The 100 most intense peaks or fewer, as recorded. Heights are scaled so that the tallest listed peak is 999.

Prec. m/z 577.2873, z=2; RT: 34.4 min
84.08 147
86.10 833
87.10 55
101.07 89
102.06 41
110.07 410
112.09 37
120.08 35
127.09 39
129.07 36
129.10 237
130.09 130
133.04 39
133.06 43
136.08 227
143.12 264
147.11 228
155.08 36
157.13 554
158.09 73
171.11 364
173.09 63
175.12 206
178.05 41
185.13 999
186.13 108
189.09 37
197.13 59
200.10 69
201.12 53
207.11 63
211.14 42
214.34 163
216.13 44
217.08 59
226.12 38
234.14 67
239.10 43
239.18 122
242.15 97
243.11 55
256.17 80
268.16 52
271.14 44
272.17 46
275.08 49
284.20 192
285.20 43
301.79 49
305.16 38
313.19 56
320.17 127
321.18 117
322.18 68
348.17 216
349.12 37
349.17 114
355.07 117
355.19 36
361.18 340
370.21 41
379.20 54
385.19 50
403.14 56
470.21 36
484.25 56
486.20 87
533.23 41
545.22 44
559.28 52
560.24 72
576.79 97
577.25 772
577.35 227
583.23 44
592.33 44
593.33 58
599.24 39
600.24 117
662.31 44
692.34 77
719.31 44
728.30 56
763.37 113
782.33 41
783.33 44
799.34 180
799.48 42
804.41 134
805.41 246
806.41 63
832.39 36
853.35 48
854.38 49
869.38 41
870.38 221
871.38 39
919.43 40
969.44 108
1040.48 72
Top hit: no confident match
Observed mass: 1152.560 Da

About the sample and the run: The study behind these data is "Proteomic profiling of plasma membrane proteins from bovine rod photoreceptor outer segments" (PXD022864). Organisms in this study: Bos taurus and Mus musculus. Proteins digested with trypsin/LysC on paramagnetic beads; retinal sections dissolved in SDS/Tris; C18 trap and HSS T3 column, 90 min gradient; Q Exactive HF DDA, positive mode. Experimental condition: material: retina serial section; section number: 4. Digested with trypsin. Spectra were recorded on Q Exactive HF using HCD fragmentation.